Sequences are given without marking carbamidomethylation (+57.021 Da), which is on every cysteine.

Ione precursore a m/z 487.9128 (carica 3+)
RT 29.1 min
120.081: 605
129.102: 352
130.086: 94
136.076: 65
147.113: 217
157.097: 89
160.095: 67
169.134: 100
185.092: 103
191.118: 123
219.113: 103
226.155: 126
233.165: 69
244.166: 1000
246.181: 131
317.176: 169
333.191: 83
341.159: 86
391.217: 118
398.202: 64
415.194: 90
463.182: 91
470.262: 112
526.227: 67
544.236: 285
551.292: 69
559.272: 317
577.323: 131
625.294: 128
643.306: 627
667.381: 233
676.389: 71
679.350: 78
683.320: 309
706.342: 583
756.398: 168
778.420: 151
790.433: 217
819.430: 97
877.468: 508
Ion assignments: y1 +K = 147.113; y2 +P = 244.166; y5 +AED = 559.272; y6 +F = 706.342; y7 +L = 819.430; b5 = 415.194; b6 +E = 544.236; b7 +V = 643.306; y1-H2O = 129.102; y1-NH3 = 130.086; y2-H2O = 226.155; b6-H2O = 526.227; b7-H2O = 625.294; internal-FA-CO = 191.118; internal-FA = 219.113; internal-FAED = 463.182; imm. F = 120.081
Best candidate: GGKGDEVLFAEDPK (confidence 0.99)
Calculated mass: 1460.7147 Da
Precursor error: +1.3 ppm
Cleavages seen: 7 of 13
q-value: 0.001
Organism: Sordaria macrospora
Measured neutral mass: 1460.717 Da
Peptide ends: one end was not made by the enzyme
Stretches of unproven order: G1-D5, A10-D12

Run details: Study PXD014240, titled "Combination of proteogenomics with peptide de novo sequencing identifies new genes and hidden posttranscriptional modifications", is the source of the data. This one is from Sordaria macrospora. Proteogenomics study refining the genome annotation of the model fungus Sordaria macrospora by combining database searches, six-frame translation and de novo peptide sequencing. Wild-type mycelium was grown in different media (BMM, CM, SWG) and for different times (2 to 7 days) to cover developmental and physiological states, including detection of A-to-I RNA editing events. Experimental condition: strain: R19027 (wild type); genotype: wild type; genome: PRJNA391581; material: mycelium; time: 7 days; medium: BMM liquid medium; method: trypsin digestion, pH 8. Peptides were produced with trypsin as the protease.